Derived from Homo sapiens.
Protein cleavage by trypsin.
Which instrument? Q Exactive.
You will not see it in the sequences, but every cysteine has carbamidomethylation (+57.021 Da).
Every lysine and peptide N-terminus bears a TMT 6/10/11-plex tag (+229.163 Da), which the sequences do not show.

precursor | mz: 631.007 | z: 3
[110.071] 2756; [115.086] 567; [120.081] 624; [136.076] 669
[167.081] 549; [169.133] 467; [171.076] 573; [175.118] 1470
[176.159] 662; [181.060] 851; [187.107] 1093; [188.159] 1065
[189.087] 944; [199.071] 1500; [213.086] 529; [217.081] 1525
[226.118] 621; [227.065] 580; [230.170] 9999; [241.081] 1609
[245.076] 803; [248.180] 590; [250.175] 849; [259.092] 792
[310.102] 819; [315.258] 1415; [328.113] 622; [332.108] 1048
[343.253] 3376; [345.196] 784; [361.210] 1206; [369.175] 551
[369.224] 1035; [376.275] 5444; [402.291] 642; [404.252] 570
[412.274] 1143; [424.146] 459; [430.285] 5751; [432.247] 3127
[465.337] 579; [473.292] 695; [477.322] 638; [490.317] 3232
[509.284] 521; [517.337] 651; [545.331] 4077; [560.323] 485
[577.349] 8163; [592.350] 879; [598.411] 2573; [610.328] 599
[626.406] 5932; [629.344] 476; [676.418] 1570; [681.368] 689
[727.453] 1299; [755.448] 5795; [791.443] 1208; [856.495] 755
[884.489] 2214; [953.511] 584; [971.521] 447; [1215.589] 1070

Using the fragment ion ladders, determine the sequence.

Converting the precursor at m/z 631.007 (3+) to neutral mass gives 1889.999 Da.

y ions, from the C-terminus, starting at water plus a proton (19.018):
y1 376.275: +357.257 = K(+229.16)
y2 490.317: +114.042 = N
y3 577.349: +87.032 = S
y4 676.418: +99.069 = V
y5 791.443: +115.025 = D
From: last y ion; to: whole peptide (MH+); difference: 1099.56 = an open gap

b series read N-terminus first; origin at a proton (1.007):
b1 343.253: +342.246 = L/I with the terminal +229.16
b2 430.285: +87.032 = S
b4 626.406: +196.121 = a gap that fits P + V (order open)
b5 755.448: +129.042 = E
b6 884.489: +129.041 = E
b7 971.521: +87.032 = S
b9 1215.589: +244.068 = a gap that fits D + E (order open)

Joining the ladders at b 971.521 and y 791.443: 129.05 = E

What the steps support is LS{196.121}EESEDVSNK; they leave the rest open. Mass does not tell L from I, so L stands for either.

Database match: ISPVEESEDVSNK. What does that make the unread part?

PV accounts for the 196.121 gap (calc. 196.121).
The whole peptide comes to 1889.999 Da, against 1889.999 measured.

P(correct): 0.99
Fragment matches: 230.170 cleaved tag, 577.349 y3, 626.406 b4, 755.448 b5, 430.285 b2, 376.275 y1, 343.253 b1, 490.317 y2, 598.411 a4, 884.489 b6, 241.081 int. EE-H2O, 676.418 y4, 217.081 int. ES, 199.071 int. ES-H2O, 315.258 a1, 727.453 a5, 791.443 y5, 412.274 b2-H2O, 187.107 int. VS, 1215.589 b9, 332.108 int. SED, 189.087 int. ES-CO, 245.076 int. ED, 259.092 int. EE, 856.495 a6, 473.292 y2-NH3, 402.291 a2, 953.511 b7-H2O, 227.065 int. ED-H2O, 560.323 y3-NH3, 971.521 b7